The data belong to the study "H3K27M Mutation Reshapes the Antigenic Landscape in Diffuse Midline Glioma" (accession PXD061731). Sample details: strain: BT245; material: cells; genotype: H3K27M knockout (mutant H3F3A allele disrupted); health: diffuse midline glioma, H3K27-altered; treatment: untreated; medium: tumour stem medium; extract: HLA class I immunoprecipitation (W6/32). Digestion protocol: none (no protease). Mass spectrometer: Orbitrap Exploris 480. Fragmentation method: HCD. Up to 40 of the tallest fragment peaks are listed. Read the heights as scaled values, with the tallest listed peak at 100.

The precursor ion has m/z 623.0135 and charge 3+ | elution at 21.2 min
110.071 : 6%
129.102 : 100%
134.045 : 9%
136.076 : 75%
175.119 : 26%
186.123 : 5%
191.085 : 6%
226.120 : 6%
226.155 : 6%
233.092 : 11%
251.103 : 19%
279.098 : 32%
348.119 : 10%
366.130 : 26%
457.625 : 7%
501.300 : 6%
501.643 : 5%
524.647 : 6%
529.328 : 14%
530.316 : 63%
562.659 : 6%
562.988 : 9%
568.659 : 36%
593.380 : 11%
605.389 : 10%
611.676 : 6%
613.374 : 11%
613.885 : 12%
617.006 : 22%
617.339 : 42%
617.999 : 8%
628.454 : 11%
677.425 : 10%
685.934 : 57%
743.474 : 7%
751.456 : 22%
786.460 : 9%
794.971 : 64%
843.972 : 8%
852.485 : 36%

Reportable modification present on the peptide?
No, there is none to report.

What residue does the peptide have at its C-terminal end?
R, arginine.

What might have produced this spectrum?
YDSMKGKGTRDKVLIR (0.99)

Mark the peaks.
immonium Y = 136.076, y1 = 175.119, int KG = 186.123, a2 = 251.103, b2 = 279.098, b3-H2O = 348.119, b3 = 366.130, y9^2+ = 529.328, y14^3+ = 530.316, y15^3+ = 568.659, y10^2+ = 593.380, y11-NH3^2+ = 613.374, parent-H2O^3+ = 617.006, parent-NH3^3+ = 617.339, y5 = 628.454, y12-NH3^2+ = 677.425, y12^2+ = 685.934, y6 = 743.474, y13^2+ = 751.456, y14-NH3^2+ = 786.460, y14^2+ = 794.971, y15-NH3^2+ = 843.972, y15^2+ = 852.485